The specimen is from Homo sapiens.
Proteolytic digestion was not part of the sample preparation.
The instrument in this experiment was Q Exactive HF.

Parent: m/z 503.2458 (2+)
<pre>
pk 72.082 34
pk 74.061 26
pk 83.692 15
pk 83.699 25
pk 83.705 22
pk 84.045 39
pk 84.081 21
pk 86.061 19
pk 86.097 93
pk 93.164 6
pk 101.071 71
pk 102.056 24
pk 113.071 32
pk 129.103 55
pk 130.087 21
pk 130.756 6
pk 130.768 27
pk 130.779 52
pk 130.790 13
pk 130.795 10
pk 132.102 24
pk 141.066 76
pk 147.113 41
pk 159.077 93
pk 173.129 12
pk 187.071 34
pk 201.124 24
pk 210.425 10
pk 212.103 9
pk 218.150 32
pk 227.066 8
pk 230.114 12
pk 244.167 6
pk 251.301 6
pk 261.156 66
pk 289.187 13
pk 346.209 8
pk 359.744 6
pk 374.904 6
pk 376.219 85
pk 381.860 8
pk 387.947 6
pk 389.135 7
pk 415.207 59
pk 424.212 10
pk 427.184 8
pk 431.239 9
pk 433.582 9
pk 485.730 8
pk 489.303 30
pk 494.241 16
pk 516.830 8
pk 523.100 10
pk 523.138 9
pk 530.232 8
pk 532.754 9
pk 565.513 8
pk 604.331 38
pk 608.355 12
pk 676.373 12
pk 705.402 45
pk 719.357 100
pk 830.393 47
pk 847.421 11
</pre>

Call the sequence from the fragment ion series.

The neutral mass of the precursor (m/z 503.2458, 2+) is 1004.477 Da.

Take water plus a proton (19.018) as the start and read the y series from the C-terminus:
y1 147.113: +128.095 = K
y2 218.150: +71.037 = A
y3 289.187: +71.037 = A
y4 376.219: +87.032 = S
y5 489.303: +113.084 = L/I
y6 604.331: +115.028 = D
y7 719.357: +115.026 = D
y8 847.421: +128.064 = Q
Last y ion to whole peptide (MH+): 158.06 = a mass that would fit A + S, or G + T

Partial sequence: <gap 158.06>QDDLSAAK. Mass does not tell L from I, so L stands for either.

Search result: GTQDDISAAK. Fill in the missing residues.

GT weighs 158.069, for the gap of 158.06.
The peptide's calculated mass is 1004.477 Da.

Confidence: firm, 99%
Annotated peaks: {"immonium T": 74.061, "immonium Q-NH3": 84.045, "immonium K-NH3": 84.081, "immonium L/I": 86.097, "immonium Q": 101.071, "y1-H2O": 129.103, "y1-NH3": 130.087, "b2-H2O": 141.066, "y1": 147.113, "b2": 159.077, "y2-NH3": 201.124, "TQ-H2O internal": 212.103, "y2": 218.150, "TQ internal": 230.114, "y3": 289.187, "y4": 376.219, "y8-H2O++": 415.207, "y8++": 424.212, "y5": 489.303, "precursor-H2O++": 494.241, "y6": 604.331, "y7": 719.357, "y8-NH3": 830.393, "y8": 847.421}